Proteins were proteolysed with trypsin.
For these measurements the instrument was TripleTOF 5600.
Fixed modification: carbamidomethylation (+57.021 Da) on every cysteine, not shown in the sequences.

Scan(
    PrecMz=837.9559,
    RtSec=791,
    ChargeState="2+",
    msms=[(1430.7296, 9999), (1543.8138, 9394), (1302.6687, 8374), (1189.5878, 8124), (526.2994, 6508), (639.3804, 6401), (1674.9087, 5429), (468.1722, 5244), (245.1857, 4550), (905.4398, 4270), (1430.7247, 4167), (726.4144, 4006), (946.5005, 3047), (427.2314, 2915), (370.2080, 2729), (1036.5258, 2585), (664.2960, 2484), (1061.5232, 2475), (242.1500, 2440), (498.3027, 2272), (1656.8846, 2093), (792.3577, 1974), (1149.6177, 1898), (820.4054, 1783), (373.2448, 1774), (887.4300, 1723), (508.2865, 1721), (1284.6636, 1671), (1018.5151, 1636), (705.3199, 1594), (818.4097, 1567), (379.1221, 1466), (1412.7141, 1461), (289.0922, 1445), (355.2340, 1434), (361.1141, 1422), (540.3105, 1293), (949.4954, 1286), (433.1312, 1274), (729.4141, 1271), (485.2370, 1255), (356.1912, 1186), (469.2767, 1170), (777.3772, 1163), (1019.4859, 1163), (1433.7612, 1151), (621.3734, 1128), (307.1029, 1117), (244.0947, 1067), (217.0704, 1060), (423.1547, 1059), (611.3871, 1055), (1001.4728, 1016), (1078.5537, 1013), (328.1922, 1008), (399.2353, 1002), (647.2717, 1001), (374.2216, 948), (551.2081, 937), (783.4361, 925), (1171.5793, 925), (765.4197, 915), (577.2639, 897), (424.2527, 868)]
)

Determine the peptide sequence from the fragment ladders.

The 2+ precursor ion, m/z 837.9559, has neutral mass 1673.897 Da.

With water plus a proton (19.018) as the starting point, the y ladder from the C-terminus reads:
y2 245.1857: +226.1679 = possibly L/I + L/I
y3 373.2448: +128.0591 = Q
y ion 729.4141: +356.1693 = a gap that this step does not resolve
y ion 949.4954: +220.0813 = a gap that fits G + Y (order open)
y ion 1036.5258: +87.0304 = S
y ion 1149.6177: +113.0919 = L/I
y ion 1433.7612: +284.1435 = a gap that fits F + H, or Q + R (order open)
Last y -> MH+ (whole peptide): 241.14 = a gap that fits L/I + Q (order open)

The b ions, taken from the N-terminus, build up from a proton (1.007):
b ion 242.1500: +241.1427 = a gap that fits L/I + Q (order open)
b ion 370.2080: +128.0580 = a gap that fits Q, or A + G (order open)
b ion 427.2314: +57.0234 = G
b ion 526.2994: +99.0680 = V
b ion 639.3804: +113.0810 = L/I
b ion 726.4144: +87.0340 = S
b ion 783.4361: +57.0217 = G
b ion 946.5005: +163.0644 = Y
b ion 1061.5232: +115.0227 = D
b ion 1189.5878: +128.0646 = Q
b ion 1302.6687: +113.0809 = L/I
b ion 1430.7296: +128.0609 = Q
b ion 1543.8138: +113.0842 = L/I
Step from the last b ion to MH+ less water: 113.08 = L/I

These steps get as far as <gap 241.1427><gap 128.0580>GVLSGYDQLQLL, leaving the gaps open. Mass does not tell L from I, so L stands for either.

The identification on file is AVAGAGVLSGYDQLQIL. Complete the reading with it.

AVA weighs 241.143, for the gap of 241.1427.
GA weighs 128.059, for the gap of 128.0580.
Whole peptide: calculated 1673.899 Da, measured 1673.897.

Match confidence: confident
Peak labels: 242.1500 is b3, 244.0947 is DQ internal, 245.1857 is y2, 355.2340 is y3-H2O, 370.2080 is b5, 373.2448 is y3, 399.2353 is a6, 427.2314 is b6, 485.2370 is DQLQ internal, 498.3027 is a7, 508.2865 is b7-H2O, 526.2994 is b7, 611.3871 is a8, 621.3734 is b8-H2O, 639.3804 is b8, 726.4144 is b9, 729.4141 is y6, 765.4197 is b10-H2O, 783.4361 is b10, 946.5005 is b11, 949.4954 is y8, 1018.5151 is y9-H2O, 1036.5258 is y9, 1061.5232 is b12, 1149.6177 is y10, 1171.5793 is b13-H2O, 1189.5878 is b13, 1284.6636 is b14-H2O, 1302.6687 is b14, 1412.7141 is b15-H2O, 1430.7296 is b15, 1433.7612 is y14, 1543.8138 is b16, 1674.9087 is prec